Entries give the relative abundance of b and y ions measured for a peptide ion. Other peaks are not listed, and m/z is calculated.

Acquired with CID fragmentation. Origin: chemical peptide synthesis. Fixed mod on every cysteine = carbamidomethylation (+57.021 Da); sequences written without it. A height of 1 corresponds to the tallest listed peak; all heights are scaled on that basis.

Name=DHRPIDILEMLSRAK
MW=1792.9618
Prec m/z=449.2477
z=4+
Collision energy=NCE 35
147.113 0.020 y1,
187.629 0.020 y3²⁺,
205.101 0.030 b3²⁺,
218.150 0.020 y2,
231.145 0.040 y4²⁺,
235.807 0.030 y6³⁺,
245.458 0.030 b6³⁺,
253.093 0.120 b2,
278.822 0.020 y7³⁺,
287.687 0.130 y5²⁺,
310.169 0.070 b5²⁺,
316.516 0.010 y8³⁺,
320.847 0.010 b8³⁺,
353.207 0.430 y6²⁺,
354.211 0.070 y9³⁺,
363.861 0.020 b9³⁺,
367.683 0.290 b6²⁺,
374.251 0.070 y3,
392.553 0.030 y10³⁺,
407.541 0.020 b10³⁺,
409.194 0.190 b3,
417.729 0.070 y7²⁺,
424.225 0.290 b7²⁺,
430.248 0.170 y11³⁺,
461.283 0.780 y4,
462.599 0.250 y12³⁺,
474.271 0.170 y8²⁺,
480.767 0.480 b8²⁺,
506.247 0.010 b4,
514.633 0.590 y13³⁺,
526.280 0.130 b13³⁺,
530.813 0.250 y9²⁺,
545.288 1.000 b9²⁺,
549.959 0.070 b14³⁺,
560.319 0.040 y14³⁺,
574.367 0.490 y5,
588.326 0.180 y10²⁺,
610.808 0.230 b10²⁺,
619.331 0.030 b5,
644.868 0.040 y11²⁺,
667.350 0.020 b11²⁺,
693.395 0.060 y12²⁺,
705.408 0.130 y6,
734.358 0.070 b6,
788.917 0.010 b13²⁺,
834.450 0.040 y7,
847.442 0.100 b7,
960.526 0.030 b8,
1089.569 0.040 b9
$$$$

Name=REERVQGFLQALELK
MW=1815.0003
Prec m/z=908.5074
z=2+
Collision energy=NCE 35
286.151 0.133 b2,
415.194 0.200 b3,
502.324 0.067 y4,
573.361 0.067 y5,
622.331 0.067 b10²⁺,
623.364 0.133 y11²⁺,
657.849 0.200 b11²⁺,
701.419 0.133 y6,
714.391 0.200 b12²⁺,
765.936 0.133 y13²⁺,
778.913 1.000 b13²⁺,
814.503 0.067 y7,
830.457 0.067 y14²⁺,
835.455 1.000 b14²⁺,
1018.593 0.067 y9,
1245.720 0.067 y11,
1401.821 0.200 y12,
1530.864 0.200 y13
$$$$

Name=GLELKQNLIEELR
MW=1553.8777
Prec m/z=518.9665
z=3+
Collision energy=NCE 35
175.119 0.030 y1,
273.648 0.030 y4²⁺,
288.203 0.040 y2,
330.190 0.140 y5²⁺,
335.200 0.030 b6²⁺,
386.732 0.030 y6²⁺,
392.222 0.090 b7²⁺,
417.246 0.110 y3,
443.753 0.030 y7²⁺,
448.764 0.870 b8²⁺,
505.306 0.930 b9²⁺,
507.783 0.030 y8²⁺,
541.334 0.030 b5,
546.288 1.000 y4,
569.827 0.110 b10²⁺,
628.372 0.220 y10²⁺,
634.348 0.070 b11²⁺,
659.372 0.740 y5,
669.393 0.040 b6,
690.890 0.050 b12²⁺,
772.456 0.020 y6,
783.436 0.180 b7,
886.499 0.020 y7,
896.520 0.240 b8,
1009.604 0.030 b9
$$$$

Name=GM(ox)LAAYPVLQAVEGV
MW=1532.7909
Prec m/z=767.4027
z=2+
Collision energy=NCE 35
304.150 0.020 y3,
318.148 0.020 b3,
389.185 0.030 b4,
403.219 0.020 y4,
460.222 0.130 b5,
474.256 0.030 y5,
602.314 0.070 y6,
623.286 0.730 b6,
715.398 0.130 y7,
720.339 0.010 b7,
819.407 0.130 b8,
911.520 1.000 y9,
932.491 0.090 b9,
1060.550 0.080 b10,
1074.583 0.240 y10,
1131.587 0.040 b11,
1145.620 0.090 y11,
1216.657 0.020 y12,
1230.655 0.090 b12,
1359.698 0.030 b13
$$$$

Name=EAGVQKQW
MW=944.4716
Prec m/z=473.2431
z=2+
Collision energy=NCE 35
201.087 0.053 b2,
205.097 0.649 y1,
258.108 0.032 b3,
333.156 0.074 y2,
344.692 0.053 y5²⁺,
357.177 0.149 b4,
371.198 0.011 b7²⁺,
373.203 0.149 y6²⁺,
408.722 0.011 y7²⁺,
461.251 0.500 y3,
485.235 0.032 b5,
589.309 1.000 y4,
613.330 0.043 b6,
688.378 0.043 y5,
741.389 0.340 b7,
745.399 0.213 y6
$$$$

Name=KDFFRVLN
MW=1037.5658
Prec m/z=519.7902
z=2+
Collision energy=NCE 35
244.129 0.130 b2,
246.145 0.040 y2,
345.213 0.010 y3,
347.687 0.020 b5²⁺,
391.198 0.080 b3,
397.221 0.050 b6²⁺,
398.229 0.050 y6²⁺,
453.763 0.800 b7²⁺,
455.743 0.020 y7²⁺,
501.314 0.160 y4,
538.266 0.020 b4,
648.383 0.210 y5,
694.367 0.060 b5,
793.436 0.060 b6,
795.451 0.600 y6,
906.520 0.110 b7,
910.478 1.000 y7
$$$$

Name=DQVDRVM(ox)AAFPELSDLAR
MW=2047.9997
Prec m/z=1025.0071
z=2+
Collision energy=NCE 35
359.240 0.220 y3,
474.267 0.020 y4,
524.277 0.010 y9²⁺,
559.796 0.010 y10²⁺,
561.299 0.010 y5,
595.314 0.030 y11²⁺,
614.289 0.030 b5,
674.383 0.140 y6,
713.358 0.020 b6,
744.861 0.020 b13²⁺,
796.417 0.460 y14²⁺,
803.426 0.020 y7,
845.891 0.030 b15²⁺,
853.930 0.020 y15²⁺,
860.393 0.150 b7,
900.479 0.110 y8,
902.433 0.020 b16²⁺,
903.464 0.040 y16²⁺,
931.430 0.210 b8,
967.494 1.000 y17²⁺,
1002.467 0.080 b9,
1047.547 0.050 y9,
1118.584 0.060 y10,
1149.536 0.080 b10,
1189.621 0.080 y11,
1336.657 0.020 y12,
1375.631 0.070 b12,
1435.725 0.020 y13,
1575.747 0.030 b14,
1690.774 0.130 b15,
1874.895 0.040 b17
$$$$

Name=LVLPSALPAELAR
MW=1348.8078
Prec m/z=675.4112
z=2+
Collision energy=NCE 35
213.160 0.070 b2,
326.244 0.090 b3,
512.793 1.000 y10²⁺,
569.335 0.410 y11²⁺,
581.366 0.070 b6,
656.373 0.300 y6,
694.450 0.080 b7,
769.457 0.120 y7,
840.494 0.040 y8,
927.526 0.030 y9,
1024.579 0.520 y10,
1137.663 0.040 y11
$$$$